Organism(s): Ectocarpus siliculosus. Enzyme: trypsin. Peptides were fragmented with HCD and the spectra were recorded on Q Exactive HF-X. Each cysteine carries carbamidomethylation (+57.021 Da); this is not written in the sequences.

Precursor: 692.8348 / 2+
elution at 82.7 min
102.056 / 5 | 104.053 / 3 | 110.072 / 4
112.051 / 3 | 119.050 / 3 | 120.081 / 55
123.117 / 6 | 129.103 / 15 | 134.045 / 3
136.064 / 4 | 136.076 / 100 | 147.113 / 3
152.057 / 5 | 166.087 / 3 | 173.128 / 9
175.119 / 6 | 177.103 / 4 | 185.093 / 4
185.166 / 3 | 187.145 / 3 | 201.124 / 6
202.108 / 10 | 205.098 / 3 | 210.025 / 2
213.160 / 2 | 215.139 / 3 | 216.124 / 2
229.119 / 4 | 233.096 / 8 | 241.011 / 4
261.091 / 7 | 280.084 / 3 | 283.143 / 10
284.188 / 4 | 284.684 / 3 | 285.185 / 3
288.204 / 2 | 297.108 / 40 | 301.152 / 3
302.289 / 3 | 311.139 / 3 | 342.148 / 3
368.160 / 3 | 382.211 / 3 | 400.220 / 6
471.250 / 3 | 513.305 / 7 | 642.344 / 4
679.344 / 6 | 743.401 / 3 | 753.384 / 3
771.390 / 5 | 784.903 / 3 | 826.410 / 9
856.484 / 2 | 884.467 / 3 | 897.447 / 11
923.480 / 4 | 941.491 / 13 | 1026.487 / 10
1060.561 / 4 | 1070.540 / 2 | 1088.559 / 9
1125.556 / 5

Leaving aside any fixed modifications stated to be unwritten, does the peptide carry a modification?
No modification to report.

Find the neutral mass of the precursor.
Taking the proton mass 1.00728 off the m/z and then multiplying by 2 gives 1383.655 Da.

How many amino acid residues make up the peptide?
Peptide length = 12 residues.

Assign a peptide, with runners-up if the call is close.
DGKVLEELGFYD (confidence 99%)

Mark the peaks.
102.06 is imm E; 120.08 is imm F; 134.05 is y_1; 136.08 is imm Y; 177.10 is internal GF-CO; 185.17 is internal VL-CO; 205.10 is internal GF; 213.16 is internal VL; 283.14 is b_3-H2O; 297.11 is y_2; 301.15 is b_3; 311.14 is internal FY; 368.16 is internal GFY; 382.21 is b_4-H2O; 400.22 is b_4; 471.25 is b_9²⁺; 513.31 is b_5; 642.34 is b_6; 753.38 is b_7-H2O; 771.39 is b_7; 856.48 is a_8; 884.47 is b_8; 923.48 is b_9-H2O; 941.49 is b_9; 1060.56 is a_10; 1070.54 is b_10-H2O; 1088.56 is b_10

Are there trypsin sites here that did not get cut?
1 left uncut: after K3.

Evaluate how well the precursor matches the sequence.
Since the calculated m/z is 692.8352, the error works out to -0.6 ppm.

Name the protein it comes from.
Small ribosomal subunit protein bS16c (rps16, D1J702), residues 29 to 40.